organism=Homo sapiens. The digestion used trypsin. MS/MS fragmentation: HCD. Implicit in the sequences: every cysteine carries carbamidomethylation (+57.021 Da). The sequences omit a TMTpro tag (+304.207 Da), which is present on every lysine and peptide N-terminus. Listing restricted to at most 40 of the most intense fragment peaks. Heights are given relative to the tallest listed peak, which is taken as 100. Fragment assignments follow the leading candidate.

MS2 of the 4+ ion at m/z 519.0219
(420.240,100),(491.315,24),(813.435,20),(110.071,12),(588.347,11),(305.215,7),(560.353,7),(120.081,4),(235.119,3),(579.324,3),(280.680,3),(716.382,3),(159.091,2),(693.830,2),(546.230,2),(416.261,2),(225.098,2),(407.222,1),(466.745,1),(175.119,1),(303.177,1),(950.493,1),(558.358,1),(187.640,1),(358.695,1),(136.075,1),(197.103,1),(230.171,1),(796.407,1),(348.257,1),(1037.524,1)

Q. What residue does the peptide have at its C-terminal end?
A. Residue: arginine (R).

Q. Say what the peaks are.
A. {"813.435": "y7", "110.071": "immonium H", "588.347": "b2", "305.215": "intact tag", "560.353": "a2", "120.081": "immonium F", "579.324": "y5", "716.382": "y6", "159.091": "immonium W", "693.830": "y12²⁺", "416.261": "y4", "407.222": "y7²⁺", "175.119": "y1", "303.177": "y3", "950.493": "y8", "358.695": "y6²⁺", "136.075": "immonium Y", "796.407": "y7-NH3", "1037.524": "y9"}

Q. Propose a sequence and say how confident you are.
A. PWVSDFSHPHYLAGR (confident)

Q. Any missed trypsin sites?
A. It has none.

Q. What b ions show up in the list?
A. b2.